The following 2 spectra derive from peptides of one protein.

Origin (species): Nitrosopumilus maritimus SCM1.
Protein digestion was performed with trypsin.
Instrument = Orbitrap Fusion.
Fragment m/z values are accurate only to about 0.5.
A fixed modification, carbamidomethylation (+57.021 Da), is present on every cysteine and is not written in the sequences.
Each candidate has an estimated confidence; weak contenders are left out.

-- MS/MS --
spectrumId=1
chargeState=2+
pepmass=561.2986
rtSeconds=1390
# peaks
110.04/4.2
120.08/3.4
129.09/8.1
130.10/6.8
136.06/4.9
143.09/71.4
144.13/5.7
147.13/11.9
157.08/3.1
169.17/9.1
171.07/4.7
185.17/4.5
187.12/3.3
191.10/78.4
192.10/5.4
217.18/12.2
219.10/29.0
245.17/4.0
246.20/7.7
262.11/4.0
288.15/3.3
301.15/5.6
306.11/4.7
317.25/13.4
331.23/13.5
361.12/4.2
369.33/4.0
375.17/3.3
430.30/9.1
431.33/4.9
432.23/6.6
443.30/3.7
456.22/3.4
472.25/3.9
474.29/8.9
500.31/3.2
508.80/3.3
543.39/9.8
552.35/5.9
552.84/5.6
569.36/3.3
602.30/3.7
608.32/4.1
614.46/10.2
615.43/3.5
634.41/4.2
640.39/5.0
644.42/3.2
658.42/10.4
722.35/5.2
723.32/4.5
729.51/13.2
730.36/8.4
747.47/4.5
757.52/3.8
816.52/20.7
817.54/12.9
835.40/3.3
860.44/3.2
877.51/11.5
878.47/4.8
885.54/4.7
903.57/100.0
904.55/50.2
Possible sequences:
#1 SMSSDALLAVK [confident]
Identified fragments:
129.09 y1-H2O
147.13 y1
191.10 a2
219.10 b2
246.20 y2
288.15 b3-H2O
306.11 b3
317.25 y3
375.17 b4-H2O
430.30 y4
543.39 y5
552.35 precursor-H2O++
614.46 y6
615.43 y6 isotope
729.51 y7
816.52 y8
817.54 y8 isotope
885.54 y9-H2O
903.57 y9
904.55 y9 isotope

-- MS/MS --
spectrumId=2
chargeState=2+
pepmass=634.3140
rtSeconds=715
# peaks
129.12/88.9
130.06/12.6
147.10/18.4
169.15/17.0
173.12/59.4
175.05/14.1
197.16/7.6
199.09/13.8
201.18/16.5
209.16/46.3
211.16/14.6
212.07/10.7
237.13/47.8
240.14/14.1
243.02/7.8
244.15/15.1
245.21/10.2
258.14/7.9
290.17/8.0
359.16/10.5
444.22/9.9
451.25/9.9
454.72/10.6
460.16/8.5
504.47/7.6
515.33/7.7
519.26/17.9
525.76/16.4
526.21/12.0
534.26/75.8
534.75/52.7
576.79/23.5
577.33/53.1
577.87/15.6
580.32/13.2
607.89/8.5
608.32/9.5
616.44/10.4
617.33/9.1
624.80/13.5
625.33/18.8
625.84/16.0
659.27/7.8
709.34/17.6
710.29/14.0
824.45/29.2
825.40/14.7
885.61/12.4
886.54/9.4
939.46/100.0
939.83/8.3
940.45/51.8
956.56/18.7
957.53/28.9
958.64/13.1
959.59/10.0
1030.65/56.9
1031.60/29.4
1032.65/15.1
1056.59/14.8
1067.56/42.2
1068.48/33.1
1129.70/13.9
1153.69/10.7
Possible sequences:
#1 SLKDDEEIYR [confident]
Identified fragments:
173.12 a2
175.05 y1
201.18 b2
444.22 b4
451.25 y3
534.26 y8++
580.32 y4
625.33 precursor-H2O++
709.34 y5
824.45 y6
825.40 y6 isotope
939.46 y7
1067.56 y8
1068.48 y8 isotope

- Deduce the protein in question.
  Phosphate uptake regulator, PhoU (Nmar_1604, A9A622).

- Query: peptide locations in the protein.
  SMSSDALLAVK (157-167), SLKDDEEIYR (304-313).

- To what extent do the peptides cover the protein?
  In residues: 21 of 348, or 6%.